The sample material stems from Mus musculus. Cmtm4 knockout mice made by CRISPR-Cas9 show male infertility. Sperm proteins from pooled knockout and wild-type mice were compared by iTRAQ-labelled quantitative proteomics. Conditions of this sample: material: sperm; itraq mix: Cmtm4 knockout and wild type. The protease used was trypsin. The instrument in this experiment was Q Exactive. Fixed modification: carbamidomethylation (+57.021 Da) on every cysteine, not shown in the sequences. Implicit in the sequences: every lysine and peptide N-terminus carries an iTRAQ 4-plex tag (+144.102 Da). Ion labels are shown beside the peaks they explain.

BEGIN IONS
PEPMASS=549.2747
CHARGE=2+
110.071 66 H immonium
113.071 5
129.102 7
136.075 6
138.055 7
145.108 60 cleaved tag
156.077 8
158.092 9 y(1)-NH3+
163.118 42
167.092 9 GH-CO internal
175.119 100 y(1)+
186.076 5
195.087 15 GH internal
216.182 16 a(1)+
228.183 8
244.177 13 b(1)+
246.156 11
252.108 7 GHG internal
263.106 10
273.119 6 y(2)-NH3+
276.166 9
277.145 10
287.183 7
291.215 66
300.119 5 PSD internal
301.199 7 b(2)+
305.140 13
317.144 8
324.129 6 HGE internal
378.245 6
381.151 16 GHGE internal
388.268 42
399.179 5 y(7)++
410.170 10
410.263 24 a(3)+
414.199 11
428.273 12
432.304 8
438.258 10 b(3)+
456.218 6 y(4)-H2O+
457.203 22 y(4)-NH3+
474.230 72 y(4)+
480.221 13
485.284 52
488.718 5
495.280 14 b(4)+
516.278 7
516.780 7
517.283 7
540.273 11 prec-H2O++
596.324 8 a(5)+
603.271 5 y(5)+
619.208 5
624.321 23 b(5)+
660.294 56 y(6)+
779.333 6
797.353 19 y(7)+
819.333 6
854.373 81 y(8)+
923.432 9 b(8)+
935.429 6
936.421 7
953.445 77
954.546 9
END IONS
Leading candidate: VGHGEPSDR (confidence 99%)
Modifications: only the fixed ones
Mass error: -3.2 ppm
From protein: Hydroxysteroid dehydrogenase-like protein 2 (Hsdl2, Q2TPA8)
Location: 428-436
Neutral mass: 1096.535 Da